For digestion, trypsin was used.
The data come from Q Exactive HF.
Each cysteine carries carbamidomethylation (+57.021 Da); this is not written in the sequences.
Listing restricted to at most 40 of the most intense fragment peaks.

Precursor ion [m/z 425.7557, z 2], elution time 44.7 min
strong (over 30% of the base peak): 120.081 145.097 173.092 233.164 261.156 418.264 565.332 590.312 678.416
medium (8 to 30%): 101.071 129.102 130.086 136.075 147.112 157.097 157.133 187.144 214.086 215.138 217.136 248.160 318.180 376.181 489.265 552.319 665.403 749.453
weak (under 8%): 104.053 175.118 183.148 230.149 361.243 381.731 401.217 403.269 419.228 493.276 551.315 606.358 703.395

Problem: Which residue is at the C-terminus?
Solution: Lysine, written K.

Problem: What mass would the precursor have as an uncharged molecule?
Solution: First m/z − 1.00728, then × 2: 849.497 Da.

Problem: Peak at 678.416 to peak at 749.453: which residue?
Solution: Here the gap is 71.037, a match for alanine (A) with its residue mass of 71.037.

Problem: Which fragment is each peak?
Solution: y1 +K at 147.112; y2 +T at 248.160; y3 +L at 361.243; y4 +G at 418.264; y5 +F at 565.332; y6 +L at 678.416; y7 +A at 749.453; b2 +TA at 173.092; y1-H2O at 129.102; y1-NH3 at 130.086; y2-H2O at 230.149; a2 at 145.097; internal-LT-CO at 187.144; internal-LT at 215.138; internal-LFG at 318.180; internal-FGLT at 419.228; imm(F) at 120.081

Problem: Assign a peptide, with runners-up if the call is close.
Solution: TALFGLTK
Match confidence: 0.99

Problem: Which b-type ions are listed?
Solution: b2.

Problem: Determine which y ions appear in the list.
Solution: y1, y2, y3, y4, y5, y6 and y7.